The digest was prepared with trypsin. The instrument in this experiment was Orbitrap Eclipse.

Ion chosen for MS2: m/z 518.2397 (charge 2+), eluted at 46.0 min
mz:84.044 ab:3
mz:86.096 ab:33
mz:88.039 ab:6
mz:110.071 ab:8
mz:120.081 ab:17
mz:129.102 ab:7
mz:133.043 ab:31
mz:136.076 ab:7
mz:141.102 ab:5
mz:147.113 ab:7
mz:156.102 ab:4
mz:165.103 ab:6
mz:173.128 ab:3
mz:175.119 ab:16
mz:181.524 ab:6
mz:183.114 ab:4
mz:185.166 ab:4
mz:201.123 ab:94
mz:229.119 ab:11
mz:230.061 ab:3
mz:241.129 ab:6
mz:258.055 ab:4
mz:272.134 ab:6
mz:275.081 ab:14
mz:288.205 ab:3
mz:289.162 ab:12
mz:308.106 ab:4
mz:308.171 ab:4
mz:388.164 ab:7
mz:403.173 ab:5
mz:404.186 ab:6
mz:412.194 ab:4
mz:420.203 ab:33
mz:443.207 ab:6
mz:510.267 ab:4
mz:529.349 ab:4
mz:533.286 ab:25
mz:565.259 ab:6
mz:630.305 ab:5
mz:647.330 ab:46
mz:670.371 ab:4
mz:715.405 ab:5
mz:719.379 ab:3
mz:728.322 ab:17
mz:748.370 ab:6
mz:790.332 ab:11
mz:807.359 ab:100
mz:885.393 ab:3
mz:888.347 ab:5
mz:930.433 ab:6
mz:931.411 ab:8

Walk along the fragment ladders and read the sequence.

The precursor appears at m/z 518.2397 with charge 2+; its neutral mass is 1034.465 Da.

Start at 19.018 (water plus a proton) and follow the y series from the C-terminus:
y1 175.119: +156.101 = R
y2 289.162: +114.043 = N
y3 420.203: +131.041 = M
y4 533.286: +113.083 = L/I
y5 647.330: +114.044 = N
y6 807.359: +160.029 = C(+57.02)
Last y -> MH+ (whole peptide): 228.11 = tentatively D + L/I, or E + V, or M + P, order unknown

Together the steps give {228.11}C(cam)NLMNR, with each open stretch written as its mass. L is written for L/I.

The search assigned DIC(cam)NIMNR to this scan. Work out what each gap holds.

DI accounts for the 228.11 gap (calc. 228.111).
Whole peptide: calculated 1034.464 Da, measured 1034.465.

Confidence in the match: confident
Assigned peaks: 86.096 = Imm-L/I, 88.039 = a1+, 133.043 = Imm-C(cam), 175.119 = y1+, 201.123 = a2+, 229.119 = b2+, 272.134 = y2-NH3+, 275.081 = C(cam)N internal, 289.162 = y2+, 388.164 = IC(cam)N internal, 403.173 = y3-NH3+, 404.186 = y6++, 420.203 = y3+, 533.286 = y4+, 630.305 = y5-NH3+, 647.330 = y5+, 790.332 = y6-NH3+, 807.359 = y6+